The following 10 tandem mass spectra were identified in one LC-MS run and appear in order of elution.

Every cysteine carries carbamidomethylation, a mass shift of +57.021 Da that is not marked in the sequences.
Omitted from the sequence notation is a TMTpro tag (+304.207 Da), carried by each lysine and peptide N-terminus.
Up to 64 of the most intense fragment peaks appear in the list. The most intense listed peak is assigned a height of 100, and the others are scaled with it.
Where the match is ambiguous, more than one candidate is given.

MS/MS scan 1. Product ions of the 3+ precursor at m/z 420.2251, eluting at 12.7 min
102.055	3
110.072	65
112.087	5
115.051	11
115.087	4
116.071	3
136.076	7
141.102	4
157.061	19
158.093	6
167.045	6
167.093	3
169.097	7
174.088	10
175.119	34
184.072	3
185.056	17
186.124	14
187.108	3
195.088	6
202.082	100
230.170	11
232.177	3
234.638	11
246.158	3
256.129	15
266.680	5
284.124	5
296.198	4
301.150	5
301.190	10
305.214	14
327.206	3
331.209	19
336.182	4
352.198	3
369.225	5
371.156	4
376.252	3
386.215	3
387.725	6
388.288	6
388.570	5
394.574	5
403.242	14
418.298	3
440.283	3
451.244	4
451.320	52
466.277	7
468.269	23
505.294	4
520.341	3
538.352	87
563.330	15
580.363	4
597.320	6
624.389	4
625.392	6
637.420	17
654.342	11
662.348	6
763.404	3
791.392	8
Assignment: YEGHHGVR 99%
Cleavages seen: 5 of 7
Measured neutral mass: 1257.653 Da
Annotated peaks: immonium H at 110.07 | y1 at 175.12 | y3 at 331.21 | cleaved tag at 305.21 | y4++ at 234.64 | b3 at 654.34 | immonium Y at 136.08 | y1-NH3 at 158.09 | b2 at 597.32 | y6 at 662.35 | immonium R-NH3 at 112.09 | y4-NH3 at 451.24 | immonium E at 102.06 | a1 at 440.28

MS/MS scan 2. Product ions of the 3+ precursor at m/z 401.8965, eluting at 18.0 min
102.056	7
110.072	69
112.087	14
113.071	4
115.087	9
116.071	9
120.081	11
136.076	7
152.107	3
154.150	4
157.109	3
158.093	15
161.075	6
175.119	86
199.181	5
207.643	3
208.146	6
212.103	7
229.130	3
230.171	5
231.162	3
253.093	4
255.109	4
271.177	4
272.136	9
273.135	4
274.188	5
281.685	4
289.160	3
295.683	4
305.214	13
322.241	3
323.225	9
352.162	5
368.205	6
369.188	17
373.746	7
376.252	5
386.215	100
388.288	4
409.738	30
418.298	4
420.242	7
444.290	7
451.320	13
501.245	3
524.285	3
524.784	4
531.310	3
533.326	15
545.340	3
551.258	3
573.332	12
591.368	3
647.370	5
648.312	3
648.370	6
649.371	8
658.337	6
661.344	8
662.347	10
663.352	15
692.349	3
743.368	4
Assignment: RELDPNR 99%
Cleavages seen: 6 of 6
Measured neutral mass: 1202.668 Da
Annotated peaks: y3 at 386.22 | y1 at 175.12 | b4++ at 409.74 | y3-NH3 at 369.19 | y1-NH3 at 158.09 | immonium R-NH3 at 112.09 | cleaved tag at 305.21 | b2-NH3 at 573.33 | y2-NH3 at 272.14 | immonium E at 102.06 | PN internal at 212.10 | y3-H2O at 368.21 | b2++ at 295.68 | y6 at 743.37 | b1++ at 231.16 | y2 at 289.16 | y1-H2O at 157.11 | y4 at 501.25

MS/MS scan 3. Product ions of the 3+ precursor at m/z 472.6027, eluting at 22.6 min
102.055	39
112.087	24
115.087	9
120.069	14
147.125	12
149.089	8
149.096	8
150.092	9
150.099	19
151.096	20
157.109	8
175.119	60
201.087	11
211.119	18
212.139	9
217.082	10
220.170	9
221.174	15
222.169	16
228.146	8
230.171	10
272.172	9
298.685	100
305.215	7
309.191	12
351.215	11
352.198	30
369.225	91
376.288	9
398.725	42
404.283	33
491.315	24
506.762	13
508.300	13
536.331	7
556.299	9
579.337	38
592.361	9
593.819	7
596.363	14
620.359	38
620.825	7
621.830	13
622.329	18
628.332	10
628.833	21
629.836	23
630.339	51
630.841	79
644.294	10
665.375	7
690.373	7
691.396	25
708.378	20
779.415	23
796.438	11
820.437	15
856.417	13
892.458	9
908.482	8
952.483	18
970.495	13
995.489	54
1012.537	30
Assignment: VSEAEARPPR 99%
Cleavages seen: 8 of 9
Measured neutral mass: 1414.786 Da
Annotated peaks: y5++ at 298.69 | y3 at 369.23 | y1 at 175.12 | y9-NH3 at 995.49 | y7++ at 398.73 | immonium E at 102.06 | b3 at 620.36 | y5-NH3 at 579.34 | b1 at 404.28 | y3-NH3 at 352.20 | b4 at 691.40 | immonium R-NH3 at 112.09 | b2 at 491.32 | y7-NH3 at 779.42 | y6-NH3 at 708.38 | b5 at 820.44 | y5 at 596.36 | y4-NH3 at 508.30 | y9++ at 506.76 | EA internal at 201.09 | y3-H2O at 351.22 | y7 at 796.44 | SE internal at 217.08 | a1 at 376.29 | a3 at 592.36 | y2 at 272.17 | AR internal at 228.15 | y1-H2O at 157.11 | cleaved tag at 305.22

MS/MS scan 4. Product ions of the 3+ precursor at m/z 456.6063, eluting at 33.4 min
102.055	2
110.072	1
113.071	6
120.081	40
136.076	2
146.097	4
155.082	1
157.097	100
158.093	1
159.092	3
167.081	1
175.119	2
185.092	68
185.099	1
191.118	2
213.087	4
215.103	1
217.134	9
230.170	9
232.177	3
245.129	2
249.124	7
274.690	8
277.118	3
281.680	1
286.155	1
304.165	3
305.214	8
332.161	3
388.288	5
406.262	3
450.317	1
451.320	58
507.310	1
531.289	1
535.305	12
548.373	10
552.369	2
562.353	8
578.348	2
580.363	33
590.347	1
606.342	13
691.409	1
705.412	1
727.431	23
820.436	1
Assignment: TEAVDPK 98%
Cleavages seen: 6 of 6
Measured neutral mass: 1366.797 Da
Annotated peaks: y1 at 451.32 | b3 at 606.34 | b2 at 535.31 | y2 at 548.37 | cleaved tag at 305.21 | y2++ at 274.69 | b1 at 406.26 | a3 at 578.35 | immonium E at 102.06 | a2 at 507.31 | b5 at 820.44 | b4 at 705.41

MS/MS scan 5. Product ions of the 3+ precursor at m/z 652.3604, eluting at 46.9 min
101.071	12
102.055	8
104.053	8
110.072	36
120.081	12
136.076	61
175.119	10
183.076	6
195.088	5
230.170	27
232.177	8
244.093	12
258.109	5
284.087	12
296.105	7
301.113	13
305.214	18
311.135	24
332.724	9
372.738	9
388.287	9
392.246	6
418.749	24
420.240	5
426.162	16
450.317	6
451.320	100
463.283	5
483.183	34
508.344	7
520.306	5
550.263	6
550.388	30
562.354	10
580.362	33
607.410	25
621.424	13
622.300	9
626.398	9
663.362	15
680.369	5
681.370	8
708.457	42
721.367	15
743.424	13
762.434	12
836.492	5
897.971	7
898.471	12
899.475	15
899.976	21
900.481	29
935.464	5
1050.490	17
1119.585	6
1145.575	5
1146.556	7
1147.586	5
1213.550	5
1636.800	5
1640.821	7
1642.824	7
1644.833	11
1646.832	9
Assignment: SAAEVIEDGDRGK 99%
Cleavages seen: 8 of 12
Measured neutral mass: 1954.059 Da
Annotated peaks: y1 at 451.32 | y5++ at 418.75 | cleaved tag at 305.21 | b4 at 663.36 | b5 at 762.43 | y3++ at 332.72 | immonium E at 102.06 | y2 at 508.34 | b1 at 392.25 | b8 at 1119.59 | y5 at 836.49 | b2 at 463.28

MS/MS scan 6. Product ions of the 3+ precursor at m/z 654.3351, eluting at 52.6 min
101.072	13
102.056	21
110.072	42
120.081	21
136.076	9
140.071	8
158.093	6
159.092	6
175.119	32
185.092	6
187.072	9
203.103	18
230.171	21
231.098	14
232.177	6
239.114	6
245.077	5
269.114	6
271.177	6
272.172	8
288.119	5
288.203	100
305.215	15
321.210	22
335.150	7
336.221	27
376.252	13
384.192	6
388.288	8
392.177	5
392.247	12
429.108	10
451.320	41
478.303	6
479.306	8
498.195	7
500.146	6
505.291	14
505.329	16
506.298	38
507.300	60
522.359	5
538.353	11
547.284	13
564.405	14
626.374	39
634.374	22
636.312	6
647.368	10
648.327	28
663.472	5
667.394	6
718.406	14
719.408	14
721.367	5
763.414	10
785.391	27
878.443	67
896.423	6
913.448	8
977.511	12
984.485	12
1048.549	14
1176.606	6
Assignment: SIEEDVAQHTSGDLR 99%
Cleavages seen: 12 of 14
Measured neutral mass: 1959.983 Da
Annotated peaks: y2 at 288.20 | b5 at 878.44 | immonium H at 110.07 | y1 at 175.12 | y6 at 648.33 | y7 at 785.39 | b3 at 634.37 | immonium E at 102.06 | b2 at 505.33 | cleaved tag at 305.22 | b7 at 1048.55 | y5 at 547.28 | immonium Q at 101.07 | b6 at 977.51 | b1 at 392.25 | y9 at 984.49 | b4 at 763.41 | y8 at 913.45 | HT internal at 239.11 | y1-NH3 at 158.09 | y8-NH3 at 896.42 | b8 at 1176.61 | y2-NH3 at 271.18 | y7-H2O++ at 384.19 | ED internal at 245.08

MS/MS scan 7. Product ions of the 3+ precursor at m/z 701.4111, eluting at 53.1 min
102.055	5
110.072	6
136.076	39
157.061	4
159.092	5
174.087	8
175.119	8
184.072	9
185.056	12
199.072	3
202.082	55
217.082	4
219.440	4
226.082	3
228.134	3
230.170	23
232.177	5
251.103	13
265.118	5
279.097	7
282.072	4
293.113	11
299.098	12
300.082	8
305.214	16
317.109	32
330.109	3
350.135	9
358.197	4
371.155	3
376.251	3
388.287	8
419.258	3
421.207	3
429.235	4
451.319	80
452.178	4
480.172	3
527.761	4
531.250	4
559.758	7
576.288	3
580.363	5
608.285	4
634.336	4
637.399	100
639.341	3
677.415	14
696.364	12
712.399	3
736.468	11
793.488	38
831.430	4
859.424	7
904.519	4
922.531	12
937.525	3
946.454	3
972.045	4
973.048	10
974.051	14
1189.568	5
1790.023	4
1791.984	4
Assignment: AEEVKEEVEK 90%
Cleavages seen: 5 of 9
Measured neutral mass: 2101.211 Da
Annotated peaks: y1 at 451.32 | cleaved tag at 305.21 | y2 at 580.36 | immonium E at 102.06 | b3 at 634.34 | b1 at 376.25 | b7++ at 712.40

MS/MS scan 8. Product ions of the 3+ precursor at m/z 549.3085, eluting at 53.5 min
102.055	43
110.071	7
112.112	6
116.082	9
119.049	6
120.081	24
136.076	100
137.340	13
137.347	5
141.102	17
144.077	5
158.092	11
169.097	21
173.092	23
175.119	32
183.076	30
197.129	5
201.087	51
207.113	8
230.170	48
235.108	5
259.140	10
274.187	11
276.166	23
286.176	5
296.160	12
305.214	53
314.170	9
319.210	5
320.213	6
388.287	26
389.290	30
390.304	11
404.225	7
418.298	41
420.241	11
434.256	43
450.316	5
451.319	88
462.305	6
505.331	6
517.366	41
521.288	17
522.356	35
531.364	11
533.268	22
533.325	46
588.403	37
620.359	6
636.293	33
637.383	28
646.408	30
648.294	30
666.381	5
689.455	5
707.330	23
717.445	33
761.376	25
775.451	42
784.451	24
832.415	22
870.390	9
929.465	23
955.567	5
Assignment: LVAEPAIDEQTR 99%
Cleavages seen: 11 of 11
Measured neutral mass: 1644.904 Da
Annotated peaks: cleaved tag at 305.21 | immonium E at 102.06 | b2 at 517.37 | b1 at 418.30 | b3 at 588.40 | b4 at 717.45 | y1 at 175.12 | y5 at 648.29 | y6 at 761.38 | y2 at 276.17 | y8 at 929.47 | y4 at 533.27 | y7 at 832.42 | a1 at 390.30 | y1-NH3 at 158.09 | y2-NH3 at 259.14 | y3 at 404.23 | a4 at 689.46

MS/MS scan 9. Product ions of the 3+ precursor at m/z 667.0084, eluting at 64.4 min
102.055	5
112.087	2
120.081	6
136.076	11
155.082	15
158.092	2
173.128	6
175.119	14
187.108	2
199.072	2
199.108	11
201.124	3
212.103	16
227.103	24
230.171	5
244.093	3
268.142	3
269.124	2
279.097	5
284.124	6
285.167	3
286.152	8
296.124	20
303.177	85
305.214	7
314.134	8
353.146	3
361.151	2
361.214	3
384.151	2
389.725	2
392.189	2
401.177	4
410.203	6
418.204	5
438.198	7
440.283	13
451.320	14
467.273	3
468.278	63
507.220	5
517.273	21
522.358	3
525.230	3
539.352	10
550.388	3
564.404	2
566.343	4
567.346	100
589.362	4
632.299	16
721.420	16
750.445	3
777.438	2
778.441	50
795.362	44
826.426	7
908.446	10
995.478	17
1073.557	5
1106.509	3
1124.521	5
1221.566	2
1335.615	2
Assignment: YVPGGPESIYDVDQR 99%
Cleavages seen: 14 of 14
Measured neutral mass: 1998.003 Da
Annotated peaks: b2 at 567.35 | y2 at 303.18 | b1 at 468.28 | b5 at 778.44 | y6 at 795.36 | PE internal at 227.10 | y4 at 517.27 | PES-H2O internal at 296.12 | y8 at 995.48 | b4 at 721.42 | y5 at 632.30 | PGG internal at 212.10 | PG internal at 155.08 | y1 at 175.12 | a1 at 440.28 | PE-CO internal at 199.11 | immonium Y at 136.08 | a2 at 539.35 | y7 at 908.45 | PES internal at 314.13 | y2-NH3 at 286.15 | cleaved tag at 305.21 | PGGPE internal at 438.20 | SI-CO internal at 173.13 | GPE internal at 284.12 | b8-H2O at 1073.56 | YD internal at 279.10 | immonium E at 102.06 | y3 at 418.20 | y9 at 1124.52 | y3-NH3 at 401.18 | y9-H2O at 1106.51 | y2-H2O at 285.17 | DQ internal at 244.09 | SI internal at 201.12 | PGGPES internal at 525.23 | a5 at 750.45 | y10 at 1221.57 | y1-NH3 at 158.09 | y12 at 1335.62 | immonium R-NH3 at 112.09

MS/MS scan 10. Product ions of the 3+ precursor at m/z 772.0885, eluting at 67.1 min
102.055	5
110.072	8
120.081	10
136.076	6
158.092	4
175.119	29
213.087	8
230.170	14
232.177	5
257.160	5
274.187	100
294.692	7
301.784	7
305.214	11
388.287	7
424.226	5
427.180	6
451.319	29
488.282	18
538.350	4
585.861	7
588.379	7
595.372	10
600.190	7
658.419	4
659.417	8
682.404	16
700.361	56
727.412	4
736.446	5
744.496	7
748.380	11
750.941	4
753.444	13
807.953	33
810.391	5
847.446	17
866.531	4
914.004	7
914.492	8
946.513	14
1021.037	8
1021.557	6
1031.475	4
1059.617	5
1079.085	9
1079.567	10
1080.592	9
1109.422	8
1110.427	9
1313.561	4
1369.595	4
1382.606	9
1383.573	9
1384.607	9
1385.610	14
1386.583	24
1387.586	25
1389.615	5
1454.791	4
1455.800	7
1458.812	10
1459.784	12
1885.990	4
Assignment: TIRPGLVELSEDPDVDVR 90%
Cleavages seen: 5 of 17
Measured neutral mass: 2313.244 Da
Annotated peaks: y2 at 274.19 | y6 at 700.36 | b12++ at 807.95 | y1 at 175.12 | y4 at 488.28 | cleaved tag at 305.21 | b16++ at 1021.04 | b8++ at 585.86 | DPDV internal at 427.18 | immonium E at 102.06 | y2-NH3 at 257.16 | y1-NH3 at 158.09 | b3-NH3 at 658.42

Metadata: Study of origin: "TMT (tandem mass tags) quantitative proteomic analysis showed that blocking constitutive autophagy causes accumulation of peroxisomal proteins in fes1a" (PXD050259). The sample derives from Arabidopsis thaliana. The sample: material: seedlings; medium: MS solid medium. For digestion, trypsin was used. Acquisition details: instrument Q Exactive HF, fragmentation HCD.